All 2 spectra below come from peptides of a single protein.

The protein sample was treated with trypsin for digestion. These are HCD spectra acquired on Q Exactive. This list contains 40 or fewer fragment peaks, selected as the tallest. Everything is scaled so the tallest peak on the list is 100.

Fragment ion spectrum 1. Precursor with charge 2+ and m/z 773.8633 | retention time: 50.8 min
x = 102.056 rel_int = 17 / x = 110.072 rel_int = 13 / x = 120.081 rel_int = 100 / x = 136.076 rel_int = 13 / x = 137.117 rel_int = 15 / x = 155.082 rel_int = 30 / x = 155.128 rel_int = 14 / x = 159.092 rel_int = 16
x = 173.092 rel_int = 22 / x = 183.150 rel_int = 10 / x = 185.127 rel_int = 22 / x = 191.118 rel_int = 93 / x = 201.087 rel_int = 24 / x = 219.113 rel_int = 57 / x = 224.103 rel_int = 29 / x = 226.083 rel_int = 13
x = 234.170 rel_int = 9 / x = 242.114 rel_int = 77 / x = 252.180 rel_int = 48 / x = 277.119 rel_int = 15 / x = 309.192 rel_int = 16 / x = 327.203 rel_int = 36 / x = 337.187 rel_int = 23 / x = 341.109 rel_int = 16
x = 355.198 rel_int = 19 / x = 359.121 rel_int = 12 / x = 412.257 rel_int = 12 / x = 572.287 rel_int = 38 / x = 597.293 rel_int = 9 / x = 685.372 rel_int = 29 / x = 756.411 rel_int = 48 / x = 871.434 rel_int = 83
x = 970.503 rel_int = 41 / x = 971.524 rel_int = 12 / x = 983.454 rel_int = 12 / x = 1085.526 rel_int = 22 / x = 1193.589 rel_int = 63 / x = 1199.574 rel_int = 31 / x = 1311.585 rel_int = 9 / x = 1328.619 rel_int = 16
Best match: AFENDVDALC[Carbamidomethyl]NLR[Label:13C(6)15N(4)] (prob. 0.99)
Ion assignments:
x = 102.056 rel_int = 17 assignment = imm(E) / x = 110.072 rel_int = 13 assignment = ? / x = 120.081 rel_int = 100 assignment = imm(F) / x = 136.076 rel_int = 13 assignment = ? / x = 137.117 rel_int = 15 assignment = ? / x = 155.082 rel_int = 30 assignment = ? / x = 155.128 rel_int = 14 assignment = ? / x = 159.092 rel_int = 16 assignment = ?
x = 173.092 rel_int = 22 assignment = ? / x = 183.150 rel_int = 10 assignment = ? / x = 185.127 rel_int = 22 assignment = y1+ / x = 191.118 rel_int = 93 assignment = a2+ / x = 201.087 rel_int = 24 assignment = ? / x = 219.113 rel_int = 57 assignment = b2+ / x = 224.103 rel_int = 29 assignment = ? / x = 226.083 rel_int = 13 assignment = ?
x = 234.170 rel_int = 9 assignment = ? / x = 242.114 rel_int = 77 assignment = ? / x = 252.180 rel_int = 48 assignment = ? / x = 277.119 rel_int = 15 assignment = FE internal / x = 309.192 rel_int = 16 assignment = ? / x = 327.203 rel_int = 36 assignment = ? / x = 337.187 rel_int = 23 assignment = ? / x = 341.109 rel_int = 16 assignment = END-H2O internal
x = 355.198 rel_int = 19 assignment = ? / x = 359.121 rel_int = 12 assignment = END internal / x = 412.257 rel_int = 12 assignment = y3+ / x = 572.287 rel_int = 38 assignment = y4+ / x = 597.293 rel_int = 9 assignment = ? / x = 685.372 rel_int = 29 assignment = y5+ / x = 756.411 rel_int = 48 assignment = y6+ / x = 871.434 rel_int = 83 assignment = y7+
x = 970.503 rel_int = 41 assignment = y8+ / x = 971.524 rel_int = 12 assignment = ? / x = 983.454 rel_int = 12 assignment = ? / x = 1085.526 rel_int = 22 assignment = y9+ / x = 1193.589 rel_int = 63 assignment = ? / x = 1199.574 rel_int = 31 assignment = y10+ / x = 1311.585 rel_int = 9 assignment = y11-NH3+ / x = 1328.619 rel_int = 16 assignment = y11+

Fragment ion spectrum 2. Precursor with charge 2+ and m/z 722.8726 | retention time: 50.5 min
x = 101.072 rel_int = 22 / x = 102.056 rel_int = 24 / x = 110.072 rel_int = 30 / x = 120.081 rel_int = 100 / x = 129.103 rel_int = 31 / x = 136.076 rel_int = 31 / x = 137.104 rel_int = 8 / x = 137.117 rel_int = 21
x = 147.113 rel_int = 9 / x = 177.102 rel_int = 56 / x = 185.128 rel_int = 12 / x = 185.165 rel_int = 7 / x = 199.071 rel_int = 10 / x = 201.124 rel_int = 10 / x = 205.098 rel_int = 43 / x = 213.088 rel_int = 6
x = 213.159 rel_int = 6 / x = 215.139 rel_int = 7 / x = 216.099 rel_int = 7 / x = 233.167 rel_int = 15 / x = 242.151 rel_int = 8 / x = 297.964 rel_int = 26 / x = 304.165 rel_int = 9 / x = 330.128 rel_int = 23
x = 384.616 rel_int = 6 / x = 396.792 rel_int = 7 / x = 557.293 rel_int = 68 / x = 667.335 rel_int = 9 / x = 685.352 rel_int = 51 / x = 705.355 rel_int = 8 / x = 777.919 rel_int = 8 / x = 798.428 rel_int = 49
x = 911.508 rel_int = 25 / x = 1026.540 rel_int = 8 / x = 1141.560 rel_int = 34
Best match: GFVDDIIQPSSTR[Label:13C(6)15N(4)] (prob. 0.99)
Ion assignments:
x = 101.072 rel_int = 22 assignment = imm(Q) / x = 102.056 rel_int = 24 assignment = ? / x = 110.072 rel_int = 30 assignment = ? / x = 120.081 rel_int = 100 assignment = imm(F) / x = 129.103 rel_int = 31 assignment = ? / x = 136.076 rel_int = 31 assignment = ? / x = 137.104 rel_int = 8 assignment = ? / x = 137.117 rel_int = 21 assignment = ?
x = 147.113 rel_int = 9 assignment = ? / x = 177.102 rel_int = 56 assignment = a2+ / x = 185.128 rel_int = 12 assignment = y1+ / x = 185.165 rel_int = 7 assignment = ? / x = 199.071 rel_int = 10 assignment = ? / x = 201.124 rel_int = 10 assignment = ? / x = 205.098 rel_int = 43 assignment = b2+ / x = 213.088 rel_int = 6 assignment = ?
x = 213.159 rel_int = 6 assignment = ? / x = 215.139 rel_int = 7 assignment = ? / x = 216.099 rel_int = 7 assignment = ? / x = 233.167 rel_int = 15 assignment = ? / x = 242.151 rel_int = 8 assignment = IQ internal / x = 297.964 rel_int = 26 assignment = ? / x = 304.165 rel_int = 9 assignment = b3+ / x = 330.128 rel_int = 23 assignment = VDD internal
x = 384.616 rel_int = 6 assignment = ? / x = 396.792 rel_int = 7 assignment = ? / x = 557.293 rel_int = 68 assignment = y5+ / x = 667.335 rel_int = 9 assignment = y6-H2O+ / x = 685.352 rel_int = 51 assignment = y6+ / x = 705.355 rel_int = 8 assignment = ? / x = 777.919 rel_int = 8 assignment = ? / x = 798.428 rel_int = 49 assignment = y7+
x = 911.508 rel_int = 25 assignment = y8+ / x = 1026.540 rel_int = 8 assignment = y9+ / x = 1141.560 rel_int = 34 assignment = y10+

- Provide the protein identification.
  Propionyl-CoA carboxylase beta chain, mitochondrial (PCCB, P05166, Homo sapiens).

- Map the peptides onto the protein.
  AFENDVDALCNLR (260-272), GFVDDIIQPSSTR (500-512).

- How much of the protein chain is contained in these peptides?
  The sequence coverage is 26 of 539 residues, equal to 5%.